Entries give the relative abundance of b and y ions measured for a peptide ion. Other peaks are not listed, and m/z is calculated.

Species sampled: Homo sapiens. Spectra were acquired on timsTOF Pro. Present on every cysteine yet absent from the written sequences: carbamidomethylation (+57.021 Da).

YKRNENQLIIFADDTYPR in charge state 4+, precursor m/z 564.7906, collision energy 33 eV
403.201 69 b6^2
467.230 70 b7^2
523.773 79 b8^2
536.283 43 y4
651.310 24 y5
691.352 24 b5
766.337 100 y6
783.402 63 y13^2
805.395 52 b6
837.374 36 y7
933.454 41 b7

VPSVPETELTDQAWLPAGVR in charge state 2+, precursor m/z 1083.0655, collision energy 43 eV
383.229 100 b4
499.299 37 y5
612.383 22 y6
798.462 23 y7
869.499 44 y8
997.558 37 y9
1213.632 34 y11

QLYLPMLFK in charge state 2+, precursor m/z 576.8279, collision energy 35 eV
294.181 57 y2
405.213 72 b3
407.265 37 y3
538.306 48 y4
615.350 17 b5
635.359 100 y5
748.443 96 y6
911.506 34 y7
1006.543 24 b8

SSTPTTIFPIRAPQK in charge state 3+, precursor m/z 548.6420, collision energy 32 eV
585.853 83 y10^2
636.377 69 y11^2
684.904 64 y12^2
712.446 47 y6
809.499 100 y7
956.568 52 y8
1069.652 42 y9

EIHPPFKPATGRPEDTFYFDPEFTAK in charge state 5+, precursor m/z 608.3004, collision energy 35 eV
380.193 53 b3
466.266 69 y4
595.309 90 y5
692.361 100 y6
779.412 56 b14^2
807.388 47 y7
836.926 56 b15^2
849.462 57 b7
887.450 59 b16^2

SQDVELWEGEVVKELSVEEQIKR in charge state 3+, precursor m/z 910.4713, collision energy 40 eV
216.098 100 b2
331.125 78 b3
430.193 67 b4
559.236 70 b5
672.320 43 b6
673.399 39 y5
802.442 38 y6
858.399 52 b7
871.986 81 y15^2
901.510 7 y7
936.507 88 y16^2
988.542 49 y8
1029.547 68 y17^2
1086.089 34 y18^2
1150.610 43 y19^2
1230.669 7 y10
1257.658 88 y21^2
1358.764 31 y11

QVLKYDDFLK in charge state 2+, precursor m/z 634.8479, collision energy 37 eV
407.265 59 y3
637.319 33 y5
800.383 100 y6
928.477 68 y7
1009.499 31 b8
1041.562 38 y8

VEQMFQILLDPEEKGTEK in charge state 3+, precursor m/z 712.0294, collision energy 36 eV
357.177 36 b3
629.830 55 y11^2
691.362 29 y6
750.401 65 y13^2
889.456 32 y15^2
917.457 72 y8
953.485 62 y16^2
1018.006 100 y17^2
1032.484 37 y9
1145.568 49 y10

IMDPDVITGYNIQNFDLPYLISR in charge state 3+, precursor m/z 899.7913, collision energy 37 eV
262.151 52 y2
360.159 42 b3
374.721 96 y6^2
375.235 75 y3
431.263 100 y7^2
488.319 37 y4
572.238 32 b5
671.307 71 b6
683.362 77 y11^2
748.435 78 y6
784.391 32 b7
796.925 43 y13^2
861.519 36 y7
885.439 34 b8
942.460 37 b9
957.491 42 y16^2
976.546 32 y8
1014.033 33 y17^2
1123.615 44 y9
1169.608 33 y20^2
1219.566 23 b11
1227.121 36 y21^2
1237.658 26 y10
1332.650 26 b12
1365.716 12 y11

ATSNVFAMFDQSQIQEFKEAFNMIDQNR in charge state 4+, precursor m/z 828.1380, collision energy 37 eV
417.220 36 y3
473.235 48 b5
519.245 52 y8^2
532.247 45 y4
645.331 41 y5
683.333 100 y11^2
756.867 70 y12^2
776.372 50 y6
821.388 38 y13^2
822.381 15 b8
885.417 29 y14^2
890.415 23 y7
941.959 34 y15^2
1005.989 25 y16^2
1049.505 50 y17^2
1108.520 12 y9
1171.047 28 y19^2
1267.586 17 b22^2